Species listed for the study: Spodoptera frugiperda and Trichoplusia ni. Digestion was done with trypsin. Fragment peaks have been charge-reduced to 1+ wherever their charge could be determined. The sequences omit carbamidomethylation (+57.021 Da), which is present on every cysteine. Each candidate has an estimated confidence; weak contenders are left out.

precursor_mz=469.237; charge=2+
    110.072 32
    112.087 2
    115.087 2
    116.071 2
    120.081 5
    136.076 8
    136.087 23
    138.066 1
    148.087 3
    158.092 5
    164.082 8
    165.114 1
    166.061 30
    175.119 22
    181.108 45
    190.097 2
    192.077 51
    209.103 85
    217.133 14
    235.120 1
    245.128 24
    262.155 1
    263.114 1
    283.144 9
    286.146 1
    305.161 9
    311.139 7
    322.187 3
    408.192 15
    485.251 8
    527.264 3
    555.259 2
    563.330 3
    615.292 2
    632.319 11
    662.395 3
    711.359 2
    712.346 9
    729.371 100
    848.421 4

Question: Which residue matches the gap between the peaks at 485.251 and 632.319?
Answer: The gap comes to 147.068. The residue that fits is phenylalanine (F), residue mass 147.068.

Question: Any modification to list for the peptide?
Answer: No, none to report.

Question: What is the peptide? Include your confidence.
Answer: AHPFYFR (prob. 99%)

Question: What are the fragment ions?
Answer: y1 at 175.12 | y2 at 322.19 | y3 at 485.25 | y4 at 632.32 | y5 at 729.37 | b2 at 209.10 | y1-NH3 at 158.09 | y2-NH3 at 305.16 | y4-NH3 at 615.29 | y5-NH3 at 712.35 | a2 at 181.11 | PF-CO internal at 217.13 | HP internal at 235.12 | PF internal at 245.13 | FY-CO internal at 283.14 | FY internal at 311.14 | PFY internal at 408.19 | PFYF internal at 555.26 | imm H at 110.07 | imm R-NH3 at 112.09 | imm F at 120.08 | imm Y at 136.08

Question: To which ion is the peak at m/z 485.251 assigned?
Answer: Assignment for m/z 485.251: y3, i.e. the last 3 residues (YFR), charge 1+.

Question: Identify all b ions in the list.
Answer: b2.

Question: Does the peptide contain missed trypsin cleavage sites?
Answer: No.